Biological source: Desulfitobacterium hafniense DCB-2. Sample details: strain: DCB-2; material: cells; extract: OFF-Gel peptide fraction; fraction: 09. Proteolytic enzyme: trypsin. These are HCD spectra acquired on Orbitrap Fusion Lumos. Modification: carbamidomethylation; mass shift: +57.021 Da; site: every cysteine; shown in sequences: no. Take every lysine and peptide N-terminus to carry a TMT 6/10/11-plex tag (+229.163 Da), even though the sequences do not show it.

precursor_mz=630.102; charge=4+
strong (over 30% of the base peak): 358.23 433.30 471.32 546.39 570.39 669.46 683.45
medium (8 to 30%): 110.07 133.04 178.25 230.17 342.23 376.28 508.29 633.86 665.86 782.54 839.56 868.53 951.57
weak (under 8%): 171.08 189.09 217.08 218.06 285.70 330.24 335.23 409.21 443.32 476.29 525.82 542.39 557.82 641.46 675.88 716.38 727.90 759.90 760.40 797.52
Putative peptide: QIVVLGCSTSEVM(ox)GQHIGK
Reliability: very strong, 99%
Molecular formula: C102[13C]8H187N27[15N]2O33S2
Explained intensity: 94%
Bond coverage: 16 of 18
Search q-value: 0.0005
Order taken from the database: S10-E11, G14-Q15
Identified fragments: 376.28 is y1; 433.30 is y2; 546.39 is y3; 683.45 is y4; 342.23 is y4++; 868.53 is y6; 508.29 is y7++; 557.82 is y8++; 665.86 is y10++; 716.38 is y11++; 759.90 is y12++; 358.23 is b1; 471.32 is b2; 570.39 is b3; 669.46 is b4; 782.54 is b5; 839.56 is b6; 951.57 is y7-CH4SO; 476.29 is y7-CH4SO++; 525.82 is y8-CH4SO++; 633.86 is y10-CH4SO++; 727.90 is y12-CH4SO++; 330.24 is a1; 443.32 is a2; 542.39 is a3; 641.46 is a4; 171.08 is internal-ST-H2O; 189.09 is internal-ST; 217.08 is internal-SE; 218.06 is internal-GC; 110.07 is immonium H; 133.04 is immonium C(cam); 230.17 is intact tag; 760.40 is y12++ isotope